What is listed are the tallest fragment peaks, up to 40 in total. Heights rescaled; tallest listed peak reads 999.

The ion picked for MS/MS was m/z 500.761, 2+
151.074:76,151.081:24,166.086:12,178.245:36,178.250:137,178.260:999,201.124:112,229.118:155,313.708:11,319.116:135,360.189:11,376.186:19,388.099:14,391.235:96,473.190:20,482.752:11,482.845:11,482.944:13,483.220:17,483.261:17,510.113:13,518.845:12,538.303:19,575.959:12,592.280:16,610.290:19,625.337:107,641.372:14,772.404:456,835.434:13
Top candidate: VEFSFPKF, 0.99
Modified residues: none; Calculated monoisotopic mass: 999.5066 Da; Share of listed intensity explained: 39%; Backbone bonds with an ion: 5 of 7; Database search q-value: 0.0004; Taxon: Homo sapiens
Annotated peaks:
y1+ 166.086
a2+ 201.124
b2+ 229.118
b3+ 376.186
y3+ 391.235
y4+ 538.303
b5-H2O+ 592.280
b5+ 610.290
y5+ 625.337
y6+ 772.404
b7+ 835.434

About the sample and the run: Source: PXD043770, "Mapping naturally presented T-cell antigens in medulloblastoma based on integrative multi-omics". organism=Homo sapiens. Experimental condition: material: brain tumor tissue; clinical group: medulloblastoma; extract: HLA class I immunoprecipitation (W6/32). The peptides were measured without protease digestion. Instrument: Orbitrap Fusion Lumos (fragmentation by CID).